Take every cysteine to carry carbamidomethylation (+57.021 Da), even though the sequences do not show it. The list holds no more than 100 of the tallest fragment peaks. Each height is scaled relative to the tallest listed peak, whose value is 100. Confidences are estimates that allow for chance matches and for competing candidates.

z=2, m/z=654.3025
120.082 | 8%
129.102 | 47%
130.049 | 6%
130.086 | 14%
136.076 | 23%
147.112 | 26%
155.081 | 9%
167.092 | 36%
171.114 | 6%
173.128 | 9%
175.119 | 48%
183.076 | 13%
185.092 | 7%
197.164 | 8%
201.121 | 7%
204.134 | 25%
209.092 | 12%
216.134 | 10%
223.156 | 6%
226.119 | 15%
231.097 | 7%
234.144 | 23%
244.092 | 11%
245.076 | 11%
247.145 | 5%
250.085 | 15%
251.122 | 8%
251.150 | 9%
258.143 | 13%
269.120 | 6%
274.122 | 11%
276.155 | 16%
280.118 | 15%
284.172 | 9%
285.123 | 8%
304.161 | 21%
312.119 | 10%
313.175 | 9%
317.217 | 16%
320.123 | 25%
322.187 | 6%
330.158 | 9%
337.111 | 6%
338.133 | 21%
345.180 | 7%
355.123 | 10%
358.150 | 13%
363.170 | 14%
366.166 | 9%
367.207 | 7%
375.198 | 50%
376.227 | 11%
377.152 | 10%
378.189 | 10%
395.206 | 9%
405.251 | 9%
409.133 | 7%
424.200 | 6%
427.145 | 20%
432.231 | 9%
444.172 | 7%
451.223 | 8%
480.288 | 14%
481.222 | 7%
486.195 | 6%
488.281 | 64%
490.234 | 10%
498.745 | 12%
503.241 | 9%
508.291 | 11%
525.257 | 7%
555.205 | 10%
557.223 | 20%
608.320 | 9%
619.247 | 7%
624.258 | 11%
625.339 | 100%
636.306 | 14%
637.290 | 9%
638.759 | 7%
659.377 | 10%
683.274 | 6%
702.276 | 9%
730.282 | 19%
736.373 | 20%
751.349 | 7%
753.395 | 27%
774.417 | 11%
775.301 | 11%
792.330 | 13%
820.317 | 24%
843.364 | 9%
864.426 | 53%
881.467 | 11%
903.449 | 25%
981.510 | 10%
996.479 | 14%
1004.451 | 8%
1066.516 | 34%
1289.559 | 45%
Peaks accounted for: y1 +R 175.119; y2 +E 304.161; y3 +A 375.198; y4 +L 488.281; y5 +H 625.339; y5++ 313.175; y6 +Q 753.395; y7 +Q 881.467; y8 +D 996.479; y8++ 498.745; b2 +(pyro)-QA 183.076; b3 +E 312.119; b4 +D 427.145; b5 +Q 555.205; b7 +QH 820.317; b9 +LA 1004.451; y5-NH3 608.320; y6-NH3 736.373; y7-NH3 864.426; y7-H2O++ 432.231; y8-NH3++ 490.234; b4-H2O 409.133; a2 155.081; a7 792.330; HLA internal 322.187; AEDQ internal 444.172
Hits: {"(pyro)-QAEDQQHLAER": 0.99}
Modifications: cyclisation to pyroglutamate on the N-terminus; Formula: C53H82N18O21; Calculated monoisotopic mass: 1306.5902 Da; Backbone bonds with an ion: 9 of 10; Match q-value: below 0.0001; Observed mass: 1306.590 Da

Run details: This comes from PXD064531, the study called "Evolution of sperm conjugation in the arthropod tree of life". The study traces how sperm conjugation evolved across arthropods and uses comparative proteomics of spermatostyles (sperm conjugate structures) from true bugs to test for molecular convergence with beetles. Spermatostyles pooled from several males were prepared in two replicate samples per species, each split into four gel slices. Proteins were cut into peptides with trypsin. The instrument used was Orbitrap Fusion Lumos.